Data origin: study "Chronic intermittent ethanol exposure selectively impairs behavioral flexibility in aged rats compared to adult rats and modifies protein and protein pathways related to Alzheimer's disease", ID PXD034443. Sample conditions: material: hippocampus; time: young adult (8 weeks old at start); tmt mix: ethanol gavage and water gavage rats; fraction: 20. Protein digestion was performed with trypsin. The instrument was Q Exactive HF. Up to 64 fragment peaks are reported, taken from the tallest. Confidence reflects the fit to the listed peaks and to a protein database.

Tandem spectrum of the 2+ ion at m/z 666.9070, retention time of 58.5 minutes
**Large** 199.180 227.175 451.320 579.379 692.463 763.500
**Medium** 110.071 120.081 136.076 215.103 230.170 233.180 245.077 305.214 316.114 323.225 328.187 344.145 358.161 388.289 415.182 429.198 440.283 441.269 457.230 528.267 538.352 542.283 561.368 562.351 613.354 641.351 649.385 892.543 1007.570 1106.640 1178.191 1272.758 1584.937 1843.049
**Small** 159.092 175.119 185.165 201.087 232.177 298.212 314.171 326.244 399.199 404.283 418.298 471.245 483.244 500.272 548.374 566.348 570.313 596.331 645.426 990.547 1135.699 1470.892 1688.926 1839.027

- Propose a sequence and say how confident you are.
    LLVDEAIQK(+304.21) (very strong)

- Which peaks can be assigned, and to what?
  y1 (451.320), y2 (579.379), y3 (692.463), b2 (227.175), y4 (763.500), a2 (199.180), y6 (1007.570), y2-NH3 (562.351), int(DEA) (316.114), tag ion (305.214), int(DEAI) (429.198), y5 (892.543), int(VDEA) (415.182), int(DE) (245.077), int(VDE) (344.145), b6 (641.351), y7 (1106.640), int(VD) (215.103), y2-H2O (561.368), a6 (613.354), int(LVD) (328.187), b4 (441.269), int(LVDE) (457.230), int(EA) (201.087), b3 (326.244), b5 (570.313), int(EAI) (314.171), y6-NH3 (990.547)

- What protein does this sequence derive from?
  Serine--tRNA ligase, cytoplasmic (Sars1, Q6P799), residues 108 to 116.

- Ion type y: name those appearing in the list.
  y1, y2, y3, y4, y5, y6 and y7.

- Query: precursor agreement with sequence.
  Calc. m/z 666.9065, error +0.7 ppm.